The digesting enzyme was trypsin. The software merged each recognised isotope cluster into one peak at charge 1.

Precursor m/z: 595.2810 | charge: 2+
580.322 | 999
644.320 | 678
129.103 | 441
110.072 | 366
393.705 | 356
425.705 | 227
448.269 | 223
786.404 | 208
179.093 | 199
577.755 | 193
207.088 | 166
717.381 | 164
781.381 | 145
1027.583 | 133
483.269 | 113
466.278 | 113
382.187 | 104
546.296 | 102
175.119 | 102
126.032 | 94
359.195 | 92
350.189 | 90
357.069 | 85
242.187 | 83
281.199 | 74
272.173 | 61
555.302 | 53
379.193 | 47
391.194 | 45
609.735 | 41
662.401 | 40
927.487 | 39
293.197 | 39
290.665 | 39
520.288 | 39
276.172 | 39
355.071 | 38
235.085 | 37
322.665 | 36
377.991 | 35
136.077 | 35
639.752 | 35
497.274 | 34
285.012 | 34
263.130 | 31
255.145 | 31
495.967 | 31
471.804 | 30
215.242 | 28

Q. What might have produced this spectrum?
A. KLS[Phospho]HPGM[Oxidation]APR
Conf.: high

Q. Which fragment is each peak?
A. 110.072: H immonium, 175.119: y1, 242.187: b2, 255.145: y2-NH3, 272.173: y2, 290.665: y6-CH4SO++, 322.665: y6++, 359.195: y7-CH4SO++, 391.194: y7++, 425.705: y8-H3PO4++, 448.269: b4-H3PO4, 483.269: y5-CH4SO, 546.296: prec-H3PO4++, 580.322: y6-CH4SO, 644.320: y6, 717.381: y7-CH4SO, 781.381: y7

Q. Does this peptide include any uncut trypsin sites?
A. 1 found, after K1.

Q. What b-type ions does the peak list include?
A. b2.